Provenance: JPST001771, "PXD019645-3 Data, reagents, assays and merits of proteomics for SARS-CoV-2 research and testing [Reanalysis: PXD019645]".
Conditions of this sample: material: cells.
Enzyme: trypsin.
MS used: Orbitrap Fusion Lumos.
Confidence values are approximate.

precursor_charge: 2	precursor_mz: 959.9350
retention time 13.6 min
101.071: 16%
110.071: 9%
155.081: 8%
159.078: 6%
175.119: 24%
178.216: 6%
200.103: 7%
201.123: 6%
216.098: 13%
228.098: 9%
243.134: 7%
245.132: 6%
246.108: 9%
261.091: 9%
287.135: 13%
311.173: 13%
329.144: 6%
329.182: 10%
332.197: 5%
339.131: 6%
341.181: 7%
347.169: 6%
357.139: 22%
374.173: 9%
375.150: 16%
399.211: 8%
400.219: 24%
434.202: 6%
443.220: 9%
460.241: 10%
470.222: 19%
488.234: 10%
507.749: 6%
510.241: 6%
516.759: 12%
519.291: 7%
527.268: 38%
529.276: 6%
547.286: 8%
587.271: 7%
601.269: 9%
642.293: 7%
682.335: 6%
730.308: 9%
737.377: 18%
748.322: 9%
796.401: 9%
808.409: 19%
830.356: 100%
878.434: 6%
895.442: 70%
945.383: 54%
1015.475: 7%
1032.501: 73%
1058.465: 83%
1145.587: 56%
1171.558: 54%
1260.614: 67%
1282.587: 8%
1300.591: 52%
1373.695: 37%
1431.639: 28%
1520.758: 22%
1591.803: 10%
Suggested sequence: TGSELMEILDGMDQSHR (0.99)
Modifications: none; Theoretical neutral mass: 1917.8561 Da; Error: -0.3 ppm; Cleavages seen: 13 of 16; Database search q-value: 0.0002; Stretches of unproven order: T1-G2, G11-M12, S15-H16
Peak assignments: 175.119 y1; 399.211 y3; 527.268 y4; 642.293 y5; 830.356 y7; 945.383 y8; 1058.465 y9; 1171.558 y10; 1300.591 y11; 1431.639 y12; 159.078 b2; 246.108 b3; 375.150 b4; 488.234 b5; 748.322 b7; 510.241 y4-17; 1282.587 y11-18; 228.098 b3-18; 357.139 b4-18; 470.222 b5-18; 601.269 b6-18; 730.308 b7-18; 460.241 a5; 216.098 QS internal; 243.134 EL internal; 245.132 LM internal; 261.091 ME internal; 374.173 ELM internal; 101.071 Imm-Q; 110.071 Imm-H
Probable co-eluting peptide: LSQAFIDLHSAGNMLFR, charge 2, m/z 960.49; its peaks: 201.123 b2; 329.182 b3; 400.219 b4; 547.286 b5; 737.377 y6; 808.409 y7; 895.442 y8; 1032.501 y9; 1145.587 y10; 1260.614 y11; 1373.695 y12; 1520.758 y13; 1591.803 y14